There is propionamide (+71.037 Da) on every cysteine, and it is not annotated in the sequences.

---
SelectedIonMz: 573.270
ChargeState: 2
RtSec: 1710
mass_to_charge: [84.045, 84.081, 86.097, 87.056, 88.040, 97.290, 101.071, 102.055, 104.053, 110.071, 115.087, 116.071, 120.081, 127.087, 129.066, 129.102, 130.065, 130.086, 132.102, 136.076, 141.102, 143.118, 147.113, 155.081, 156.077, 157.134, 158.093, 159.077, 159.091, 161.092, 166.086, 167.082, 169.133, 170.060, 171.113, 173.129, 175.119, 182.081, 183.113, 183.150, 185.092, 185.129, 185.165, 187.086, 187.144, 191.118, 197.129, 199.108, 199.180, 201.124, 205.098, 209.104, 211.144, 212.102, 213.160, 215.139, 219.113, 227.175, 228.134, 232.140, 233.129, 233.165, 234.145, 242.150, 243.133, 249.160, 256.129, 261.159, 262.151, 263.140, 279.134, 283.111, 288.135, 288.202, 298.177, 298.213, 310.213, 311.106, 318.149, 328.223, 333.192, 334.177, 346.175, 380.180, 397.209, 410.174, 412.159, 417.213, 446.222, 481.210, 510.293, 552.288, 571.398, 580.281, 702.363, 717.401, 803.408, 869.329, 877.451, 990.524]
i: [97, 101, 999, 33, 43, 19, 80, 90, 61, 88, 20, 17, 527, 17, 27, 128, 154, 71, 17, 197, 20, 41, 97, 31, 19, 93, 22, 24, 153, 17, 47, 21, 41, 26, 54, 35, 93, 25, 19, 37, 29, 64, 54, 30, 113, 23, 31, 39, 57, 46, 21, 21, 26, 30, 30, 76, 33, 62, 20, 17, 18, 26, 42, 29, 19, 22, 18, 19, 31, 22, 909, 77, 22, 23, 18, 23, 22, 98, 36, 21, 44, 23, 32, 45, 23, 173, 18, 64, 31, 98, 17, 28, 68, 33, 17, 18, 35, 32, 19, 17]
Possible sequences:
1) M(+15.99)YVAVWTPY (near certain)
Modifications: oxidation on M1
Molecular formula: C56H76N10O14S
Calculated mass: 1144.5263 Da
Matched intensity: 30%
Cleavages seen: 7 of 8
Organism: Homo sapiens
Measured neutral mass: 1144.525 Da
Peptide ends: one end was not made by the enzyme
Peak labels:
y_1 182.081
y_2 279.134
y_3 380.180
b_2 311.106
b_3 410.174
b_4 481.210
b_5 580.281
b_3-CH4SO 346.175
b_4-CH4SO 417.213
b_6-CH4SO 702.363
b_7-CH4SO 803.408
a_2 283.111
a_5 552.288
int YVA 334.177
Imm-M 104.053
Imm-Y 136.076
Imm-W 159.091

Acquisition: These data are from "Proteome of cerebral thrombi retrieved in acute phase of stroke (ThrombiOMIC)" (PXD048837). Sample species: Homo sapiens. Conditions of this sample: material: cerebral thrombus; clinical group: acute ischemic stroke with large vessel occlusion; treatment: mechanical thrombectomy; extract: gel portion 130-40 kDa, in-gel tryptic digest. Proteolysis was carried out with trypsin. Peptides were fragmented with HCD and the spectra were recorded on Q Exactive.